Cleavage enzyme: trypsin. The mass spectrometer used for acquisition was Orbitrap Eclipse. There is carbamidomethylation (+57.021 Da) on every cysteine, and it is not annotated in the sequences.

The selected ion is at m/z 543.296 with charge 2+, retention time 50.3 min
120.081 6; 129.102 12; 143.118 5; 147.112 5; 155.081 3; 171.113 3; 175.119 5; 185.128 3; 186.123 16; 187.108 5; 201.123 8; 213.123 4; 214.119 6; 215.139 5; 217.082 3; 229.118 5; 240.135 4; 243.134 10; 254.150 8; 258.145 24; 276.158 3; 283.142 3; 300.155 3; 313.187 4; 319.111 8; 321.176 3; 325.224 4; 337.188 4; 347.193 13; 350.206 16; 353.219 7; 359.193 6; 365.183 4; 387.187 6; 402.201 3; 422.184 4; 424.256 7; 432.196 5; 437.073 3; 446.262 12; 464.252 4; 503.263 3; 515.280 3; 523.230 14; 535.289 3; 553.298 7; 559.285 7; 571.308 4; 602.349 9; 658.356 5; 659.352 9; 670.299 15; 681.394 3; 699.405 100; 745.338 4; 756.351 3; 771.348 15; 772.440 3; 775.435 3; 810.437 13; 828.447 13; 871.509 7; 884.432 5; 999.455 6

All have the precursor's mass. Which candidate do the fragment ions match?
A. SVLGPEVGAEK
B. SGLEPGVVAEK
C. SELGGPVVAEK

B; SGLEPGVVAEK. Count of matched b and y ions: 5 for A, 11 for B and 9 for C.

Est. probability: 0.99
Explained peaks:
mz,ion
699.41,y7
258.15,b3
350.21,y7²⁺
347.19,y3
810.44,b9
828.45,y8
446.26,y4
129.10,y1-H2O
243.13,internal LE
602.35,y6
254.15,internal PGV
353.22,internal PGVV
553.30,internal PGVVAE
424.26,internal PGVVA
359.19,a4
387.19,b4
147.11,y1
143.12,internal GL-CO
215.14,internal LE-CO
240.14,b3-H2O
300.16,internal GLE
155.08,internal PG
171.11,internal GL
681.39,y7-H2O
276.16,y2